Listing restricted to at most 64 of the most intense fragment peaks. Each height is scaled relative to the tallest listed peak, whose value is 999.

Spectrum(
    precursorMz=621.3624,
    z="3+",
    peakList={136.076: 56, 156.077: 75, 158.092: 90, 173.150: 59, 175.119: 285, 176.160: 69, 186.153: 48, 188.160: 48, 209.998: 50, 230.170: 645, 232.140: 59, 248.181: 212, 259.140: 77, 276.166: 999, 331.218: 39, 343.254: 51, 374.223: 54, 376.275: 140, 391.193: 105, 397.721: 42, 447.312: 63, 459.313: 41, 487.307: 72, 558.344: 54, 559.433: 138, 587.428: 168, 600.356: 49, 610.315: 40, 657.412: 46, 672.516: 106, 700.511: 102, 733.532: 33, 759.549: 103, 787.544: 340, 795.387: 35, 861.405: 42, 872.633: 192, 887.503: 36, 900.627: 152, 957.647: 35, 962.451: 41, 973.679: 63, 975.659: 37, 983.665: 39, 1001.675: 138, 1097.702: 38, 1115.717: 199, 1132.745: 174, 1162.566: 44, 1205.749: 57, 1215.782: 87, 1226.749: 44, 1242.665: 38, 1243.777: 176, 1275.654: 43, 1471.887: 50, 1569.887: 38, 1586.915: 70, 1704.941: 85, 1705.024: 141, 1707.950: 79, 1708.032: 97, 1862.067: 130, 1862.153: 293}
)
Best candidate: (+229.16)-K(+229.16)LSLTNQLDDTR
Assignment confidence: firm
Molecular formula: C74[13C]8H142N20[15N]2O26
Mass error: -1.1 ppm
Intensity explained: 65%
Bond coverage: 10 of 11
Measured neutral mass: 1861.065 Da
Cleavage: one end was not made by the enzyme
Stretches of unproven order: L8-D9
Fragment annotation:
y1-NH3	158.092
y1	175.119
tag ion	230.170
y2-NH3	259.140
y2	276.166
y3	391.193
a1	559.433
b1	587.428
a2	672.516
b2	700.511
a3	759.549
b3	787.544
y7	861.405
a4	872.633
b4	900.627
y8	962.451
a5	973.679
b5-H2O	983.665
b5	1001.675
b6-H2O	1097.702
b6	1115.717
y10	1162.566
a7	1215.782
b7-NH3	1226.749
b7	1243.777
y11	1275.654
b9	1471.887
b10-NH3	1569.887
b10	1586.915
precursor	1862.067

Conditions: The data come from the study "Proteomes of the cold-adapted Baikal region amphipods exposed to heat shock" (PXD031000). Whole animals (pooled for small species); reduction with TCEP, alkylation with IAA, trypsin digestion and TMT 10-plex labelling on SP3 beads; nano-UPLC C18 150-min gradient, chip-based ESI, Q Exactive HCD. Sample conditions: organism: Eulimnogammarus cyaneus; material: whole body; mixed conditions: heat shock (24.6 °C, 24 h), control 6 °C before and after exposition, pooled reference. Proteins were digested with trypsin. These spectra were measured on Q Exactive. Processing: isotope clusters collapsed and converted to charge 1; other peaks left as measured.